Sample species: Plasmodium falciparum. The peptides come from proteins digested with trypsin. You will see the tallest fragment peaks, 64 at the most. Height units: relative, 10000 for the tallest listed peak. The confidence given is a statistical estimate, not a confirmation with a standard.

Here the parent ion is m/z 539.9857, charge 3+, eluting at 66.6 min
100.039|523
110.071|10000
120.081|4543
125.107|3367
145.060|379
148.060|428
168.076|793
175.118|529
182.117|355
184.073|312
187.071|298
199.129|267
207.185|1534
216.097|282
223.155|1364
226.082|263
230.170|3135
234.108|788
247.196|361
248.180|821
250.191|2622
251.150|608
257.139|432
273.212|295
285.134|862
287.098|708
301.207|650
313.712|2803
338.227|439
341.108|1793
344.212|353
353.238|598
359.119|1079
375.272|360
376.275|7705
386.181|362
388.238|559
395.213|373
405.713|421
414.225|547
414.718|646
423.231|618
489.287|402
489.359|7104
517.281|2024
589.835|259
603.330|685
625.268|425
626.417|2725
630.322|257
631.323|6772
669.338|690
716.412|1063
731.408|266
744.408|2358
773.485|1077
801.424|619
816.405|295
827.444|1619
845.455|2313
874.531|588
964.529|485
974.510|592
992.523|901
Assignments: 376.275 = y(1) +K[TMT6plex], 489.359 = y(2) +I, 626.417 = y(3) +H, 313.712 = y(3) 2+, 773.485 = y(4) +F, 874.531 = y(5) +T, 301.207 = b(1) +[TMT6plex]-A, 388.238 = b(2) +S, 517.281 = b(3) +E, 631.323 = b(4) +N, 744.408 = b(5) +I, 845.455 = b(6) +T, 992.523 = b(7) +F, 827.444 = b(6)-H2O, 974.510 = b(7)-H2O, 273.212 = a(1), 489.287 = a(3), 603.330 = a(4), 716.412 = a(5), 964.529 = a(7), 223.155 = internal-HI-CO, 251.150 = internal-HI, 257.139 = internal-FH-CO, 285.134 = internal-FH, 386.181 = internal-TFH, 110.071 = imm H, 120.081 = imm F, 230.170 = cleaved tag
Sequence: [TMT6plex]-ASENITFHIK[TMT6plex]
Match confidence: 0.99
Mods: a TMT 6/10/11-plex tag on the N-terminus and a TMT 6/10/11-plex tag on K10
Precursor mass error: +3.8 ppm
Backbone bonds with an ion: 9 of 9
From protein: Heat shock protein 90, putative (PF3D7_1118200, Q8III6)
Stretches of unproven order: none